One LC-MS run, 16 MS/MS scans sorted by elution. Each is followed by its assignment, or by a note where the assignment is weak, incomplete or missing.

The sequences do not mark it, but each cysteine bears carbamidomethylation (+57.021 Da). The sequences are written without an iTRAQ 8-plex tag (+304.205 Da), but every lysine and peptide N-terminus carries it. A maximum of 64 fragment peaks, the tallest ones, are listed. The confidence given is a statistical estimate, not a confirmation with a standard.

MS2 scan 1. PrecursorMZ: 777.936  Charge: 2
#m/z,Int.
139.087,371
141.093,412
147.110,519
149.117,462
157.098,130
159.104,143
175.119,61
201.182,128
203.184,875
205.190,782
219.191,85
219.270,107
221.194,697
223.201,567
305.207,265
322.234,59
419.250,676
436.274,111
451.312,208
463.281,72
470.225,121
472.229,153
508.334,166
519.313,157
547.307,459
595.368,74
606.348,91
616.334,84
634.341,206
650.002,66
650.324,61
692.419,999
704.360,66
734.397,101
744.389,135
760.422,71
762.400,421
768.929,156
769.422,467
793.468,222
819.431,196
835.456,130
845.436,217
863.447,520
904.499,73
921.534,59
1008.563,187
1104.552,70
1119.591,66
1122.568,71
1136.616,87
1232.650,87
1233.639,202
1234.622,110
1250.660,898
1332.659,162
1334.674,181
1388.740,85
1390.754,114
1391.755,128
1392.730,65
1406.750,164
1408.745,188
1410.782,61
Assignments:
y1	451.312
y2	508.334
y3	595.368
y4	692.419
y5	793.468
y6	921.534
y7	1008.563
y8	1136.616
b1	419.250
b2	547.307
b3	634.341
b4	762.400
b5	863.447
b8	1104.552
y6-NH3	904.499
y8-NH3	1119.591
b3-H2O	616.334
b4-H2O	744.389
b5-H2O	845.436
a2	519.313
a3	606.348
a5	835.456
precursor-H2O^2+	768.929
precursor-NH3^2+	769.422
Interpretation: NQSQTPSGK, very high, 99%
Elemental formula: C51[13C]14H111N19[15N]2O22
Cleavages seen: 8 of 8
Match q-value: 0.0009
Source protein: Uncharacterized protein (C7M84_008171, A0A3R7MZJ7)
Location: 387-395

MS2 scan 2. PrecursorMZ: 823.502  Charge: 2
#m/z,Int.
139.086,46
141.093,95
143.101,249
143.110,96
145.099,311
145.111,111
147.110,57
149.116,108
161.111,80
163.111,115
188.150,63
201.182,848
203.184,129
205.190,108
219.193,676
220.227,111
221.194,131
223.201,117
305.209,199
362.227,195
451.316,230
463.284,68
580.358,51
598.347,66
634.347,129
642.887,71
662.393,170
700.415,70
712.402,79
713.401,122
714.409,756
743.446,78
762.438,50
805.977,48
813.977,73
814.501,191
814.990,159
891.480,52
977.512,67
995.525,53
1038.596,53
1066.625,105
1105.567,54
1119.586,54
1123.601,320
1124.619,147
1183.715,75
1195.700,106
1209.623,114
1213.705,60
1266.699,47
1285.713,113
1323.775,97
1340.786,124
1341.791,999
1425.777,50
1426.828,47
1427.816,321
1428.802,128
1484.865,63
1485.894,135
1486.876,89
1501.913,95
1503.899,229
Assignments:
y1	451.316
y2	580.358
y5	1183.715
y6^2+	642.887
b1	362.227
b2	463.284
b4	634.347
b6	1195.700
b6^2+	598.347
precursor-H2O^2+	814.501
precursor-NH3^2+	814.990
tag ion	305.209
Interpretation: GTGNKEK, high, 90%
Elemental formula: C50[13C]21H124N19[15N]3O21
Cleavages seen: 5 of 6
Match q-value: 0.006

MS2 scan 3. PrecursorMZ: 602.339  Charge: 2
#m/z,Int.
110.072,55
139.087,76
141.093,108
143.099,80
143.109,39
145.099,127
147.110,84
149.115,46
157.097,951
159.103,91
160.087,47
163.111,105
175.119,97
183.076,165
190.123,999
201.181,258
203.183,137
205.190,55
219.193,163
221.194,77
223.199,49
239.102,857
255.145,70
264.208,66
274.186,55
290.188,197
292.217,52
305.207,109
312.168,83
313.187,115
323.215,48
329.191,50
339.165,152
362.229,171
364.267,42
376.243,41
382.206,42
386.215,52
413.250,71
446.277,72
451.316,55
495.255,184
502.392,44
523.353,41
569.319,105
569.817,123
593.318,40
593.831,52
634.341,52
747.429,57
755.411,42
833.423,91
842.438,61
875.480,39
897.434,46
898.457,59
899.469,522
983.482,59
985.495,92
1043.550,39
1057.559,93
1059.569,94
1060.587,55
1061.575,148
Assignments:
y1	175.119
y3	329.191
y7	755.411
y8	842.438
b1	362.229
b4	634.341
b5	747.429
b6	875.480
y2-NH3	255.145
y3-NH3	312.168
precursor-NH3^2+	593.831
Interpretation: GSQGLQGPR, high, 90%
Elemental formula: C43[13C]7H86N17[15N]O16
Cleavages seen: 6 of 8
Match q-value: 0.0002

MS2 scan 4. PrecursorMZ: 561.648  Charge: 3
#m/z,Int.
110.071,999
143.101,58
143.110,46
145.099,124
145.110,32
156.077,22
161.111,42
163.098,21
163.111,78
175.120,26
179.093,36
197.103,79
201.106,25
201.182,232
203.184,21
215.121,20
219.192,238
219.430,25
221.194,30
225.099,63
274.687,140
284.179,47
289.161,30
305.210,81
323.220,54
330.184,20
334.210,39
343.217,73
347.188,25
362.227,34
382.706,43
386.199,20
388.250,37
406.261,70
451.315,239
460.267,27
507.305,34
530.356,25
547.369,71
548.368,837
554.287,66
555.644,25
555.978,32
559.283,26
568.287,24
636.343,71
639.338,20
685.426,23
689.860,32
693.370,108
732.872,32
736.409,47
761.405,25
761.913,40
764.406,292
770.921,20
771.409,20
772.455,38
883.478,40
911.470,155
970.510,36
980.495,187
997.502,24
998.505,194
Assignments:
y1	451.315
y2	548.368
y2^2+	274.687
y3	685.426
y3^2+	343.217
y4	772.455
y5^2+	460.267
y9^2+	639.338
b1	406.261
b2	507.305
b3	636.343
b4	693.370
b5	764.406
b6	911.470
b7	998.505
b8^2+	568.287
y2-H2O	530.356
b7-H2O	980.495
b8-H2O^2+	559.283
a5	736.409
a6	883.478
a7	970.510
precursor-H2O^3+	555.644
int SH-CO	197.103
int SH	225.099
imm H	110.071
tag ion	305.210
precursor-H2O^3+ isotope	555.978
Interpretation: TTEGAFSHPK, very high, 99%
Elemental formula: C61[13C]14H119N19[15N]2O22
Cleavages seen: 9 of 9
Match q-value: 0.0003
Source protein: 5'-deoxynucleotidase HDDC2 (C7M84_010517, A0A3R7Q8C0)
Location: 163-172

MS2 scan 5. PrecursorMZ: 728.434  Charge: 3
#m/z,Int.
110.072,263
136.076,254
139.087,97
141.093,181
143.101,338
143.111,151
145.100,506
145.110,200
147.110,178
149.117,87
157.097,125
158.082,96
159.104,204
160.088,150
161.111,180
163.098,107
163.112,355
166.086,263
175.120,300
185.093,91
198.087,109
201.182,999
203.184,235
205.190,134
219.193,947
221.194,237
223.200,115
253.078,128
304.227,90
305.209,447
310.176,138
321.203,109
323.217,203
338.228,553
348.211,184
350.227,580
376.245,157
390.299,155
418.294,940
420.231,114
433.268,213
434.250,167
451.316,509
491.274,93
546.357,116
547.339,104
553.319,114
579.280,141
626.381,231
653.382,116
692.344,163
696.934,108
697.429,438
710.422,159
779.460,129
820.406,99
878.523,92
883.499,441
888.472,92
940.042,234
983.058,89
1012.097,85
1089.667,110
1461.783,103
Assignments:
y1	451.316
y4	779.460
y5	878.523
y10^2+	883.499
b1	418.294
b6^2+	653.382
a1	390.299
tag ion	305.209
Interpretation: LPNKEDVAQEK, high, 90%
Elemental formula: C75[13C]21H163N24[15N]3O29
Cleavages seen: 4 of 10
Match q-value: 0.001
Source protein: Beta-thymosin 3 (C7M84_021315, A0A423U8V3)
Location: 406-416

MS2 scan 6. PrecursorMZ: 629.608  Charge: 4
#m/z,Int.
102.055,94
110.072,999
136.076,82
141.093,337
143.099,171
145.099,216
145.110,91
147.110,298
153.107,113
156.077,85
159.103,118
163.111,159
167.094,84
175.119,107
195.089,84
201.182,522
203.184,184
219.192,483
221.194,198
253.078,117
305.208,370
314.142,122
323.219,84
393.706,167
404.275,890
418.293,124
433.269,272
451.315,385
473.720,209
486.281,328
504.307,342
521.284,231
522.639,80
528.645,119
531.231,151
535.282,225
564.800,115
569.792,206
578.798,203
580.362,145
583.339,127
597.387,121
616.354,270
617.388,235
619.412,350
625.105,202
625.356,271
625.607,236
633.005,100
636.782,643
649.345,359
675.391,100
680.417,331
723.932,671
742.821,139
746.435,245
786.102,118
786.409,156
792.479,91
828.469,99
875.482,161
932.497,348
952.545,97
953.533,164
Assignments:
y1	451.315
y3	619.412
y8^2+	580.362
y10^2+	680.417
y11^2+	723.932
y12^3+	528.645
b1	433.269
b2	504.307
b3	617.388
b4	746.435
b5	875.482
b6	932.497
b7^2+	535.282
b8^2+	578.798
b15^3+	633.005
b8-H2O^2+	569.792
precursor-H2O^4+	625.105
precursor-NH3^4+	625.356
imm E	102.055
imm H	110.072
precursor-NH3^4+ isotope	625.607
Interpretation: QALEEGHSVTAVVRDPAK, very high, 99%
Elemental formula: C95[13C]14H183N31[15N]2O34
Cleavages seen: 11 of 17
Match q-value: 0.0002
Source protein: Putative flavin reductase (NADPH)-like isoform X1 (C7M84_016822, A0A3R7PFX0)
Location: 19-36

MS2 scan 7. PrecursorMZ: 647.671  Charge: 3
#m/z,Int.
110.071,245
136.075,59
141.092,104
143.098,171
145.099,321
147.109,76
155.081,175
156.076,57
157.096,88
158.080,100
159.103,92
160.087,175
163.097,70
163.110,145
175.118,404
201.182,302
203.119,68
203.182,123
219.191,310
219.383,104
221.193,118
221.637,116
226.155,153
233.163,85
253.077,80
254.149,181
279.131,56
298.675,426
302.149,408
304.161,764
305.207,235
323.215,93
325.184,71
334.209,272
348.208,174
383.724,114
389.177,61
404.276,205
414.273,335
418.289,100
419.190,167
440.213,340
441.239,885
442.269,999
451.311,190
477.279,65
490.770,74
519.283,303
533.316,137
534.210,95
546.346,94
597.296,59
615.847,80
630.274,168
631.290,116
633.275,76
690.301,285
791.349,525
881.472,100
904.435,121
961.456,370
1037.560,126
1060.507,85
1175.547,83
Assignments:
y1	175.118
y2	304.161
y3	419.190
y4	534.210
y5	633.275
y6	690.301
y7	791.349
y8	904.435
y9	961.456
y10	1060.507
y11	1175.547
b1	442.269
b1^2+	221.637
b3^2+	298.675
b4^2+	348.208
b5^2+	383.724
b6	881.472
b6^2+	441.239
b7^2+	490.770
b8	1037.560
b8^2+	519.283
a1	414.273
int PG	155.081
int GV	157.096
int PGV	254.149
int PGVA	325.184
int PGVAD	440.213
imm H	110.071
Interpretation: HPGVADVGITGVDDER, very high, 99%
Elemental formula: C75[13C]7H133N24[15N]O29
Cleavages seen: 14 of 15
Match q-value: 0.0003
Source protein: 4-coumarate--CoA ligase 1 (C7M84_018296, A0A3R7MK38)
Location: 525-540

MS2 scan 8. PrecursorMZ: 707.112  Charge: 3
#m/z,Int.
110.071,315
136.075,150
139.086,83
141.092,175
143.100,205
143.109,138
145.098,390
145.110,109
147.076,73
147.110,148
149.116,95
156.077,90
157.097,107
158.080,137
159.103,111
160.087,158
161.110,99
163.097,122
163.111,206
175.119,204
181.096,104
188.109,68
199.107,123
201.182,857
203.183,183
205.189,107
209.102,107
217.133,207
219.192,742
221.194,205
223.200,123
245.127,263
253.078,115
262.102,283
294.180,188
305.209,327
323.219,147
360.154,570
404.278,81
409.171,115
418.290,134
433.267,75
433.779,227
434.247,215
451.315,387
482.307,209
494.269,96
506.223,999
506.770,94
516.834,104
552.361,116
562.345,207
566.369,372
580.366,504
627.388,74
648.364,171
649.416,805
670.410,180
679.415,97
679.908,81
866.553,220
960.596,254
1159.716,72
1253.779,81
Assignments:
y1	451.315
y2	552.361
y3	649.416
y6	960.596
y9	1253.779
y9^2+	627.388
b1	434.247
b2	866.553
b2^2+	433.779
b3^2+	482.307
b5	1159.716
b5^2+	580.366
b7^2+	679.415
b7-H2O^2+	670.410
int PPV	294.180
tag ion	305.209
Interpretation: EKPPVPTIPTK, very high, 99%
Elemental formula: C77[13C]21H167N22[15N]3O25
Cleavages seen: 8 of 10
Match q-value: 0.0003
Source protein: Uncharacterized protein (C7M84_012126, A0A423SZL6)
Location: 832-842

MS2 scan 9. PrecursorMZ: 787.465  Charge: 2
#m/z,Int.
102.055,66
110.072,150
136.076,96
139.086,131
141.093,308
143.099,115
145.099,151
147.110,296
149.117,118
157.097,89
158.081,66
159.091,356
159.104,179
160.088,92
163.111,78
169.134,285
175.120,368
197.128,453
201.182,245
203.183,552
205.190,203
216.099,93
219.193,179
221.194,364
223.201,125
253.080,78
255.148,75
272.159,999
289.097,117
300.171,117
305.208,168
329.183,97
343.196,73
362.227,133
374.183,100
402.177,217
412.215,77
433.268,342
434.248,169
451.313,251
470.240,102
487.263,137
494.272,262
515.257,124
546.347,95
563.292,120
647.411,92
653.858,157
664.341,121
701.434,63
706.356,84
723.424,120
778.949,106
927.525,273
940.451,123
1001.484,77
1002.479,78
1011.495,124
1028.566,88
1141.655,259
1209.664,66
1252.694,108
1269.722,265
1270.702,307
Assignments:
y1	175.120
y6	701.434
y8	927.525
y9	1028.566
y10	1141.655
b1	433.268
b2	546.347
b3	647.411
precursor-NH3^2+	778.949
imm E	102.055
Interpretation: QLTPEVIQSVR, high, 90%
Elemental formula: C62[13C]7H120N19[15N]O21
Cleavages seen: 5 of 10
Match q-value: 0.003
Source protein: Uncharacterized protein (C7M84_007777, A0A3R7P2P3)
Location: 135-145

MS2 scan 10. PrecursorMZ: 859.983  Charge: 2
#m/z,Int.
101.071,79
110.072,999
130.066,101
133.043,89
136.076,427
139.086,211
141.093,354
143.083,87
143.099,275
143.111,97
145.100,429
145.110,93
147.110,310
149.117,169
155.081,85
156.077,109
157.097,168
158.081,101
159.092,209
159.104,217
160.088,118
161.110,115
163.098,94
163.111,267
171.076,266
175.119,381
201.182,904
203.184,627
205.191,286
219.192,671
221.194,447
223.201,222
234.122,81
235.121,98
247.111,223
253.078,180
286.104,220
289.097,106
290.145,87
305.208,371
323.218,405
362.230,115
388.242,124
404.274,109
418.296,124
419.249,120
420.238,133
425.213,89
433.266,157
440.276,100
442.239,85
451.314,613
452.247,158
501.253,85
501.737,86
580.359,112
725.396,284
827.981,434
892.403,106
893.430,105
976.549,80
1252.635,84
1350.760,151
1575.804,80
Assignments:
y1	451.314
y2	580.359
b1	452.247
precursor-CH4SO^2+	827.981
imm Q	101.071
Interpretation: M[+15.9949]LAQEFVEK, low, 55%

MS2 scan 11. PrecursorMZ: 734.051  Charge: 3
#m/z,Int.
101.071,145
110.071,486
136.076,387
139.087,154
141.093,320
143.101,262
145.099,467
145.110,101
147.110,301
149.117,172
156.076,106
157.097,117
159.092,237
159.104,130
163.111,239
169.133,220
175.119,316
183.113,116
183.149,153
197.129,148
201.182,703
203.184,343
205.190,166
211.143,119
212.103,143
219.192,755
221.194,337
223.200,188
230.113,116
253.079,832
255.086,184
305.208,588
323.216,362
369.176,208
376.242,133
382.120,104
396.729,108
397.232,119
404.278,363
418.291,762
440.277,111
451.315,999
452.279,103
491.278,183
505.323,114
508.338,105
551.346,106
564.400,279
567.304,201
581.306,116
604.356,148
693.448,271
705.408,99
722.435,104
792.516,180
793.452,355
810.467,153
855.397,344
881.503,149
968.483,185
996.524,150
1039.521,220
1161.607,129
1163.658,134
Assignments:
y1	451.315
y4	793.452
y4^2+	397.232
y8	1161.607
y8^2+	581.306
b1	452.279
b2	567.304
b4	855.397
b5	968.483
b6	1039.521
imm Q	101.071
Interpretation: FDCQLAPVGDPNMK, very high, 99%
Elemental formula: C82[13C]14H154N24[15N]2O28S2
Cleavages seen: 7 of 13
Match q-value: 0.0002

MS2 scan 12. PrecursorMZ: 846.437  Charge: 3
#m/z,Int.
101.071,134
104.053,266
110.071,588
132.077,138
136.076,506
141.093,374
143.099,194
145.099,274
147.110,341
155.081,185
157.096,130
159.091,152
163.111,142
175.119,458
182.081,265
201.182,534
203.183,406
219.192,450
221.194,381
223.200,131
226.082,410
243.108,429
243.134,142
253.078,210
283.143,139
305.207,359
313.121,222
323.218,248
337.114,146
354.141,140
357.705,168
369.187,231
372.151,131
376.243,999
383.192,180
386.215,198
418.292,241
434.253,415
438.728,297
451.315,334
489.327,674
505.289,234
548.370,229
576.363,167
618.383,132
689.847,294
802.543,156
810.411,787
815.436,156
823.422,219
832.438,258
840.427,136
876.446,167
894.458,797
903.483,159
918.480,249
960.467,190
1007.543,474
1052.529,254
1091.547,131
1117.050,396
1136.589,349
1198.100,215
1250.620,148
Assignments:
y1	175.119
y3	386.215
y8	815.436
y10	1091.547
y15^2+	810.411
y19^2+	960.467
y21^2+	1052.529
b1	434.253
b2	505.289
b3	618.383
b7	918.480
y3-NH3	369.187
precursor-H2O^3+	840.427
Interpretation: EALGGADSGLRDFESATGIPNR, high, 90%
Elemental formula: C100[13C]7H173N32[15N]O38
Cleavages seen: 8 of 21
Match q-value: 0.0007
Source protein: Hemocyanin (A0A088MK65)
Location: 562-583

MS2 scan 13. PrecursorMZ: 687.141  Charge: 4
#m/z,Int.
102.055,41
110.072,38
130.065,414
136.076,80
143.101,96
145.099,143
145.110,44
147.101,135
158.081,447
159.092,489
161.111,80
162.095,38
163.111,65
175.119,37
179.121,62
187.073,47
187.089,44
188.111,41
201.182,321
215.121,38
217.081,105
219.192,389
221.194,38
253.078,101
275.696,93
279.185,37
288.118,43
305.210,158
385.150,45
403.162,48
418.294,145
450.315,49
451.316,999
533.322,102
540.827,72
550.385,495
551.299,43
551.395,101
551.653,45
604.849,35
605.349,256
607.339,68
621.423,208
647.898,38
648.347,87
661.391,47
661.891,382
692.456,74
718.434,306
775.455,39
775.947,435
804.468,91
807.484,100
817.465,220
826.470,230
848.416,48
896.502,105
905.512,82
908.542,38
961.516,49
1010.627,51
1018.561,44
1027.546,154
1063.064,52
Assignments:
y1	451.316
y2	550.385
y2^2+	275.696
y3	621.423
y4	692.456
y5	807.484
y6	908.542
b1	418.294
b2	533.322
b3	648.347
b4^2+	540.827
b5^2+	605.349
b6^2+	661.891
b7^2+	718.434
b8^2+	775.947
b9^2+	826.470
b12^2+	1027.546
b13^2+	1063.064
b9-H2O^2+	817.465
b11-NH3^2+	961.516
int DT	217.081
int TDA	288.118
int DTW-H2O	385.150
int DTW	403.162
imm E	102.055
imm W	159.092
tag ion	305.210
Interpretation: IDDKELIDTWTDAAVK, very high, 99%
Elemental formula: C102[13C]21H201N28[15N]3O38
Cleavages seen: 15 of 15
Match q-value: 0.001
Source protein: Maestro heat-like repeat-containing protein family member 1 (C7M84_012302, A0A3R7QJI0)
Location: 94-109

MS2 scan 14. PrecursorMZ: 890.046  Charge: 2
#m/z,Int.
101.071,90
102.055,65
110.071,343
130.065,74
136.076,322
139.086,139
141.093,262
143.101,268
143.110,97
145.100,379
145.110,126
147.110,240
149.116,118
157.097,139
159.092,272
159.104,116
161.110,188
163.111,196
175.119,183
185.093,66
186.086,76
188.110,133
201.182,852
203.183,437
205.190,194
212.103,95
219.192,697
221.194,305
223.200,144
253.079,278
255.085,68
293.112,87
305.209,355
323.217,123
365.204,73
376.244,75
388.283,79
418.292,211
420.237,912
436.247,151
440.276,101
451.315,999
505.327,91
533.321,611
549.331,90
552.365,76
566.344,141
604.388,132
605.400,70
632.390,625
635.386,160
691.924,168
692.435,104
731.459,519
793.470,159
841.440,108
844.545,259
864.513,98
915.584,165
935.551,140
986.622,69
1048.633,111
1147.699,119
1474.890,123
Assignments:
y1	451.315
y2	566.344
y4	793.470
y5	864.513
y6	935.551
y7	1048.633
y8	1147.699
b1	420.237
b2	533.321
b3	632.390
b4	731.459
b5	844.545
b6	915.584
b7	986.622
a2	505.327
a3	604.388
Interpretation: DLVVIAANLDK, very high, 99%
Elemental formula: C66[13C]14H139N19[15N]2O23
Cleavages seen: 9 of 10
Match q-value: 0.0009
Source protein: non-specific serine/threonine protein kinase (C7M84_020209, A0A3R7LXP0)
Location: 626-636

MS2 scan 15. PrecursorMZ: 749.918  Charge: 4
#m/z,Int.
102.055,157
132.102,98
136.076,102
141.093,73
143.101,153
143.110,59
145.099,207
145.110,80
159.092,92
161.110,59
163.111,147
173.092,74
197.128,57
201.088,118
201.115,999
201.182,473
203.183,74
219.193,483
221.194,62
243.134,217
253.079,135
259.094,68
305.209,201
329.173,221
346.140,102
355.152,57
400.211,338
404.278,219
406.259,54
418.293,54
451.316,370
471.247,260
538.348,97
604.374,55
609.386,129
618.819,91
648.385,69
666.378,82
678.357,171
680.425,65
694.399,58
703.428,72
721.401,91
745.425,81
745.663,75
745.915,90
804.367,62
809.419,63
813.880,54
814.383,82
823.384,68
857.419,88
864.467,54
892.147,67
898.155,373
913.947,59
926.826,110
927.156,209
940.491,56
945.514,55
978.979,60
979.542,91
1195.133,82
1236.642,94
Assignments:
y1	451.316
y10^3+	604.374
y16^3+	864.467
b1	406.259
b3	648.385
b5	940.491
b11^2+	857.419
b12^2+	913.947
precursor-NH3^4+	745.663
imm E	102.055
imm Y	136.076
precursor-NH3^4+ isotope	745.915
Interpretation: TLEEYMDRIEELETGKK, high, 90%
Elemental formula: C110[13C]21H218N31[15N]3O42S
Cleavages seen: 7 of 16
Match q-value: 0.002
Source protein: Putative myosin heavy chain, non-muscle-like (C7M84_023302, A0A3R7MQU7)
Location: 1020-1036

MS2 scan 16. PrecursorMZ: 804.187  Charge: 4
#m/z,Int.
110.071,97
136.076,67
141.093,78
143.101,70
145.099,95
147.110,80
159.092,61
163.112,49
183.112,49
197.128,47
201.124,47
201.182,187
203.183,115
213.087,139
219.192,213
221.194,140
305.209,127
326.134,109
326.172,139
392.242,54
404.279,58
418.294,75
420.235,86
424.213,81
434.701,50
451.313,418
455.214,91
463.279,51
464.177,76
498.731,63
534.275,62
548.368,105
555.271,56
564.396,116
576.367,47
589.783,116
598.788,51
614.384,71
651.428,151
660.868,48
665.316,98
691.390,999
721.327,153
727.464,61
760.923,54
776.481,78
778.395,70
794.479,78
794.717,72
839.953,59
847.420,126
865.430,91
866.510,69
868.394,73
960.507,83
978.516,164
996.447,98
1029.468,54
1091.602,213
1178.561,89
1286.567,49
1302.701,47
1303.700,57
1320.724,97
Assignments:
y1	451.313
y2	614.384
y3	727.464
y11^2+	760.923
y13^2+	839.953
b1	420.235
b4	721.327
b5	868.394
b6	996.447
b8-H2O	1178.561
a1	392.242
a2	463.279
imm H	110.071
imm Y	136.076
tag ion	305.209
Interpretation: DADDFQLSLILASGTGQEAHLLYK, high, 90%
Elemental formula: C130[13C]14H229N35[15N]2O45
Cleavages seen: 9 of 23
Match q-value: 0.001
Source protein: Uncharacterized protein (C7M84_002112, A0A423TRW1)
Location: 297-320

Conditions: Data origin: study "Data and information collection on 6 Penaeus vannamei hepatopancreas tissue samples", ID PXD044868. The sample under study is from Penaeus vannamei. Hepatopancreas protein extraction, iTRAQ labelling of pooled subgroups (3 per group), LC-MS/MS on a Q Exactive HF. Conditions of this sample: material: hepatopancreas; treatment: white spot syndrome virus infection; time: 12 h post infection. Enzyme used for proteolysis: trypsin. Acquisition instrument: Q Exactive HF.